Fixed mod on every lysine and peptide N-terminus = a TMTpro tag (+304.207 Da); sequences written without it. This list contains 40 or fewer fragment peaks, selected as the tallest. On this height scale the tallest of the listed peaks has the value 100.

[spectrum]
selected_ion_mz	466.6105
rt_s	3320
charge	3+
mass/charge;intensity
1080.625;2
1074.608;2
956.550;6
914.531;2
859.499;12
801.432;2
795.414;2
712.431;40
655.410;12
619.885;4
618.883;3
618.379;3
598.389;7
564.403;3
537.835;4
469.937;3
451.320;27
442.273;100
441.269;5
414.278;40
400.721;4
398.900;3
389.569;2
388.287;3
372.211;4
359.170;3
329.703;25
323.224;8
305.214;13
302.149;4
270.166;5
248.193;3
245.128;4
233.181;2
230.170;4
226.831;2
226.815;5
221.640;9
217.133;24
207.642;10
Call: HPFGGFK (99%)
Modified residues: only the fixed ones
Chemical formula: C55[13C]14H102N12[15N]4O14
Precursor error: -1.1 ppm
Share of listed intensity explained: 76%
Backbone bonds with an ion: 6 of 6
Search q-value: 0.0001
Source protein: L-glutamate gamma-semialdehyde dehydrogenase (putA, Q6MNK1)
Location: 939-945
Organism: Bdellovibrio bacteriovorus
Observed mass: 1396.810 Da
Order not shown by the fragments: none
Identified fragments: internal PF-CO (217.13), b1++ (221.64), internal PF (245.13), b2++ (270.17), internal PFG (302.15), intact tag (305.21), internal PFGG (359.17), b4++ (372.21), b5++ (400.72), a1 (414.28), b1 (442.27), y1 (451.32), y2 (598.39), y3 (655.41), y4 (712.43), y5 (859.50), y6 (956.55)

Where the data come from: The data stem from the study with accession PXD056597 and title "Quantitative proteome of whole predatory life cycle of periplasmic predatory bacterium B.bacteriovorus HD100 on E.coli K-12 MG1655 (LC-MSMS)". Sample species: Bdellovibrio bacteriovorus HD100. The sample: strain: HD100 and K-12 MG1655; material: cell pellet; genotype: wild type; medium: Ca/HEPES buffer. Proteolytic enzyme: trypsin. The mass spectrometer was Orbitrap Fusion Lumos.